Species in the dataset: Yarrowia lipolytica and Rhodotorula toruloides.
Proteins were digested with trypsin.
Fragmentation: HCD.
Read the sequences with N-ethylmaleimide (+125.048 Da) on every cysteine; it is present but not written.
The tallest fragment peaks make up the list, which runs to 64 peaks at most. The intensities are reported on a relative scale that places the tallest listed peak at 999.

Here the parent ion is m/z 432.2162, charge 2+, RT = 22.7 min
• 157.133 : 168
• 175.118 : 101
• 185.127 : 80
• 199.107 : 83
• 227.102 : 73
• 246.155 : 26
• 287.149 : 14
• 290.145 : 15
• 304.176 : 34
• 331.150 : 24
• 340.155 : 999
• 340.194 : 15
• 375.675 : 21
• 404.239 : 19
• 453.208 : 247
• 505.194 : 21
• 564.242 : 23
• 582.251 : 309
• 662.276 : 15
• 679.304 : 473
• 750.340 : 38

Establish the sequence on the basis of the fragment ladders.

The precursor ion at m/z 432.2162 carries charge 2+, so its neutral mass is 862.418 Da.

y ions in order from the C-terminus, measured from water plus a proton (19.018):
y1 175.118: +156.100 = R
y2 290.145: +115.027 = D
y3 453.208: +163.063 = Y
y4 582.251: +129.043 = E
y5 679.304: +97.053 = P
y6 750.340: +71.036 = A
Whole peptide (MH+) minus the last y ion: 113.09 = L/I

Peptide match LAPEYDR; calc. mass 862.418 Da. Caveat: nothing in these steps tells L from I.

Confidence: 99%
Identified fragments: 340.16 (y5^2); 679.30 (y5); 582.25 (y4); 453.21 (y3); 157.13 (a2); 175.12 (y1); 199.11 (int. PE-CO); 185.13 (b2); 227.10 (int. PE); 750.34 (y6); 331.15 (y5-H2O^2); 564.24 (y4-H2O); 375.68 (y6^2); 505.19 (int. PEYD); 290.15 (y2); 662.28 (y5-NH3)